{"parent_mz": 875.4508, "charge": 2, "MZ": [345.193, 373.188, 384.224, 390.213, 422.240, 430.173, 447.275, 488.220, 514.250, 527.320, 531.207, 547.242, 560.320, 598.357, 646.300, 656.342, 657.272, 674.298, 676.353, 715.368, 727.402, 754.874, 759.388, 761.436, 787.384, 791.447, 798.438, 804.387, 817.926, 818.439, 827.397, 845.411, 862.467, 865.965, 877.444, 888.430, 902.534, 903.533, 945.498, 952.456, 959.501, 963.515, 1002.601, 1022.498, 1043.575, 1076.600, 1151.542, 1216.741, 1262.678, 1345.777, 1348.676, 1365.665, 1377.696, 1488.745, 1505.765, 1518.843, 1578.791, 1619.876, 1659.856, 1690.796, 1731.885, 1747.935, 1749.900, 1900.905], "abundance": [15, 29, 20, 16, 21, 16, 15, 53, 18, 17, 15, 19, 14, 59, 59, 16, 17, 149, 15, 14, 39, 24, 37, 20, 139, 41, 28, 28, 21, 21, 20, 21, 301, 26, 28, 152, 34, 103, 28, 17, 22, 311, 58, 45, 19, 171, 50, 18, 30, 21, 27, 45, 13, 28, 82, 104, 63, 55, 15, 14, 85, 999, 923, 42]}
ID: MLQDWITPEK[+86.0368]FQK (confidence 85%)
Modifications: hydroxyisobutyrylation on K10; Calculated mass: 1748.8807 Da; Mass error: +3.6 ppm; Explained intensity: 52%; Backbone bonds with an ion: 7 of 12; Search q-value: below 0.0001; Species: Mus musculus; Order not shown by the fragments: M1-L2, P8-K10, F11-K13
Identified fragments:
422.240 → y3
862.467 → y6
963.515 → y7
1076.600 → y8
1262.678 → y9
1377.696 → y10
1505.765 → y11
373.188 → b3
488.220 → b4
674.298 → b5
787.384 → b6
888.430 → b7
945.498 → y7-H2O
1488.745 → y11-NH3
657.272 → b5-NH3
345.193 → a3
646.300 → a5
759.388 → a6
1749.900 → precursor
430.173 → int(QDW)

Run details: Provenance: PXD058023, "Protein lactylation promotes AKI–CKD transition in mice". Sample species: Mus musculus. Recorded for this sample: material: kidney. Digestion: trypsin. For these measurements the instrument was timsTOF Pro. Fragments with a clear isotope pattern were recalculated as singly charged ions.